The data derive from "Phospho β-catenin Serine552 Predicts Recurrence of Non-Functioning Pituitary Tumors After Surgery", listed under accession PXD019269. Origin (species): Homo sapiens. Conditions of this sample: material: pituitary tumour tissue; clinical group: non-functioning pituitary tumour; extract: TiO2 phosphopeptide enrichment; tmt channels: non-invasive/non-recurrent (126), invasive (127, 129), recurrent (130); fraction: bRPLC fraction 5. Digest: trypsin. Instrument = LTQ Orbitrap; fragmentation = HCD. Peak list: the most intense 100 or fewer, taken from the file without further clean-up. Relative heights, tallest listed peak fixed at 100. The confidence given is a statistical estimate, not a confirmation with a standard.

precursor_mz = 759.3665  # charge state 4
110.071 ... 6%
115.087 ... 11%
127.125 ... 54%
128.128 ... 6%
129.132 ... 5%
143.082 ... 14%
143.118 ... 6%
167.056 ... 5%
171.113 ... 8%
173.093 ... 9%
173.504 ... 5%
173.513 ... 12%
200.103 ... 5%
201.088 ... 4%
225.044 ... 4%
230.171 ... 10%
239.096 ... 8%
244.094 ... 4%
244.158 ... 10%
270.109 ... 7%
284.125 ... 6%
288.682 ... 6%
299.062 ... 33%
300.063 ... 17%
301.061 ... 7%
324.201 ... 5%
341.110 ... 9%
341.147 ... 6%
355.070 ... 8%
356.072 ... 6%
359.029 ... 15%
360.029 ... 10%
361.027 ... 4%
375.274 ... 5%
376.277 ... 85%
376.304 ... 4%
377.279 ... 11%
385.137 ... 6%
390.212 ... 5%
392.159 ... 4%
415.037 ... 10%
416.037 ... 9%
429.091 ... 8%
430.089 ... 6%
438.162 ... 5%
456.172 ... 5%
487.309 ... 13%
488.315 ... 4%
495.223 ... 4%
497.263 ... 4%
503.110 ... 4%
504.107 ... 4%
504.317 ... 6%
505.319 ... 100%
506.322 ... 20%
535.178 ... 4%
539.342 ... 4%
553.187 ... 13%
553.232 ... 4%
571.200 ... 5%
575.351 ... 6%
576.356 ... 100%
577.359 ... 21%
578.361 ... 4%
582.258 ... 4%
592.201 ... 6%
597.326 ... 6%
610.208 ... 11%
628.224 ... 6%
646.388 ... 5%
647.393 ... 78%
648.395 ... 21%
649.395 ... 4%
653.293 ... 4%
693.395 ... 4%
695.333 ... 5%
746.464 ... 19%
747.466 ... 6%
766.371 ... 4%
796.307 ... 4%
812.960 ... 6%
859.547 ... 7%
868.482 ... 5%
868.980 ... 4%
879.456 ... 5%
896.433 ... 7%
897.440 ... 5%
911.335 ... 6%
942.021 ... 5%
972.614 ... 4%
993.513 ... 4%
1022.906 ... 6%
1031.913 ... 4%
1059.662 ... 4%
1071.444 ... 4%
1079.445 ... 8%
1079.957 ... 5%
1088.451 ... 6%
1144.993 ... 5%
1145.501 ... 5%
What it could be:
1. EGDGPDGPADDGAGAQADLEHSLLVAAEK(tmt) | near certain, 99%
Calculated monoisotopic mass: 3033.4366 Da; Explained intensity: 73%; Cleavages seen: 14 of 28; Protein match: Pro-opiomelanocortin (POMC, P01189); Location: 187-215; Protein's organism: Homo sapiens; Precursor neutral mass: 3033.437 Da; Residues the ladder does not order: E1-P5, P8-A9, D11-Q16, A17-H21
What each peak is: 110.071 is imm H, 115.087 is internal-AA-CO, 127.125 is reporter, 128.128 is reporter, 129.132 is reporter, 143.082 is internal-AA, 143.118 is internal-VA-CO, 171.113 is internal-VA, 173.093 is internal-AE-CO, 200.103 is internal-AQ, 201.088 is internal-AE, 230.171 is intact tag, 244.094 is internal-DGA, 244.158 is y2-H2O++, 270.109 is internal-DGP, 284.125 is internal-PAD, 288.682 is y3++, 324.201 is y4++, 341.110 is b4-H2O, 341.147 is internal-DGPA, 376.277 is y1, 377.279 is y1 iso1, 385.137 is internal-DGPD, 438.162 is b5-H2O, 456.172 is b5, 487.309 is y2-H2O, 488.315 is y2-H2O iso1, 495.223 is internal-DLEH, 505.319 is y2, 506.322 is y2 iso1, 553.187 is b6-H2O, 571.200 is b6, 576.356 is y3, 577.359 is y3 iso1, 578.361 is y3 iso2, 610.208 is b7-H2O, 628.224 is b7, 647.393 is y4, 648.395 is y4 iso1, 649.395 is y4 iso2, 746.464 is y5, 747.466 is y5 iso1, 796.307 is b9, 812.960 is y13++, 859.547 is y6, 868.482 is y14-NH3++, 868.980 is y14-NH3++ iso1, 911.335 is b10, 1022.906 is b22-H2O++, 1031.913 is b22++, 1059.662 is y8, 1079.445 is b23-H2O++, 1088.451 is b23++, 1144.993 is b24++, 1145.501 is b24++ iso1